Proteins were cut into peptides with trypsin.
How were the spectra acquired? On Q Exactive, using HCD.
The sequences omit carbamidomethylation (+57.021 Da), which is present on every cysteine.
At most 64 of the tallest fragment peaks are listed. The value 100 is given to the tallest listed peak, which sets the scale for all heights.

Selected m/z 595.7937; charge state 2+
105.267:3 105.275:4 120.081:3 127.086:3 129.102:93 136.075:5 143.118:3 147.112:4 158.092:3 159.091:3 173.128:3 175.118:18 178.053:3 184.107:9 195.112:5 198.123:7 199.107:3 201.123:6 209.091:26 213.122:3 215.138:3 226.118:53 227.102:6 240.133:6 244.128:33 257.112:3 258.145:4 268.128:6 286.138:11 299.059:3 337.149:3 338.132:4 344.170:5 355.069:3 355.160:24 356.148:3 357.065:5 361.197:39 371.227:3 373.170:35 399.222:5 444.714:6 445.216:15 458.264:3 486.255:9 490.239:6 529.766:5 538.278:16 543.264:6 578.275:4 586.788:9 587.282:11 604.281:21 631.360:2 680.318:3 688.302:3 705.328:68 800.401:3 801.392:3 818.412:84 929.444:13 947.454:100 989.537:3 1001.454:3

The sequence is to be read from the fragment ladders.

With a charge of 2+, the precursor at m/z 595.7937 amounts to 1189.573 Da as a neutral molecule.

Reading the y ions from the C-terminus, with water plus a proton (19.018) as the start:
y1 175.118: +156.100 = R
y2 361.197: +186.079 = W
y3 490.239: +129.042 = E
y4 604.281: +114.042 = N
y5 705.328: +101.047 = T
y6 818.412: +113.084 = L/I
y7 947.454: +129.042 = E
What is left from the last y ion to MH+: 243.13 = a mass that would fit D + K, or R + S

In the b series, reading runs from the N-terminus and begins at a proton (1.007):
b2 244.128: +243.121 = a mass that would fit D + K, or G + W, or R + S
b3 373.170: +129.042 = E
b4 486.255: +113.085 = L/I

From these steps alone: [243.121]ELTNEWR. Any L could be I.

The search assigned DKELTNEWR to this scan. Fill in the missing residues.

243.121 Da is DK, whose residues add up to 243.122.
Whole peptide: calculated 1189.573 Da, measured 1189.573.

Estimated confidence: confident, 99%
Peak labels: 175.118 = y1 +R, 361.197 = y2 +W, 490.239 = y3 +E, 604.281 = y4 +N, 705.328 = y5 +T, 818.412 = y6 +L, 947.454 = y7 +E, 538.278 = y8++ +K, 244.128 = b2 +DK, 373.170 = b3 +E, 486.255 = b4 +L, 158.092 = y1-NH3, 344.170 = y2-NH3, 688.302 = y5-NH3, 800.401 = y6-H2O, 801.392 = y6-NH3, 929.444 = y7-H2O, 529.766 = y8-NH3++, 226.118 = b2-H2O, 227.102 = b2-NH3, 355.160 = b3-H2O, 356.148 = b3-NH3, 586.788 = precursor-H2O++, 587.282 = precursor-NH3++, 215.138 = int. LT, 240.133 = int. KE-H2O, 258.145 = int. KE, 371.227 = int. KEL, 159.091 = Imm-W